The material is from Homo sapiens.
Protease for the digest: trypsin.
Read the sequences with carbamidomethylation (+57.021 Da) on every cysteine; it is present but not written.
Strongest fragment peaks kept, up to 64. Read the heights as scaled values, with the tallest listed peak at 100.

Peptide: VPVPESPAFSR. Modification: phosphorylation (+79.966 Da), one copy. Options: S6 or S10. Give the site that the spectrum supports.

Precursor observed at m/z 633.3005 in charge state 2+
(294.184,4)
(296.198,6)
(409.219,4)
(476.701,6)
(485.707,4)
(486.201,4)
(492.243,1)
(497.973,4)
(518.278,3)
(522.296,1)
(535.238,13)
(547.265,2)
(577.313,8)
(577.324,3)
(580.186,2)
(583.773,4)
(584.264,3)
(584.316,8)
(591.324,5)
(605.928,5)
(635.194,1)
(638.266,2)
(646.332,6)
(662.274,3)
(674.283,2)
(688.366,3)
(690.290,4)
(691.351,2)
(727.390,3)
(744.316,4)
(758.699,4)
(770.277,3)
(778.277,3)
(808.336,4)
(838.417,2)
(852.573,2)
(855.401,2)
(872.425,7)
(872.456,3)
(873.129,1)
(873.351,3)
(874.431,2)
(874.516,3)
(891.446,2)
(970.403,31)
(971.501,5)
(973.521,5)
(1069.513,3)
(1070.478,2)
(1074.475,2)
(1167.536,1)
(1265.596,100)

The site is S6, and the peptide is written VPVPES[+79.9663]PAFSR. y3 at 409.219 and y5 at 577.313 can be explained by S6 but not by S10.

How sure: almost certain, 99%
Matched peaks: {"y3 +FSR": 409.219, "y5 +PA": 577.313, "y6 +S[+79.9663]": 744.316, "y7 +E": 873.351, "y8 +P": 970.403, "y8²⁺": 485.707, "y9²⁺ +V": 535.238, "y10²⁺ +P": 583.773, "b3 +VPV": 296.198, "b5 +PE": 522.296, "y6-H3PO4": 646.332, "y8-H3PO4": 872.425, "y8-H2O²⁺": 476.701, "y9-H3PO4": 971.501, "b6-H3PO4": 591.324, "b7-H3PO4": 688.366, "precursor-H3PO4²⁺": 584.316, "precursor": 1265.596, "int(PVP)": 294.184}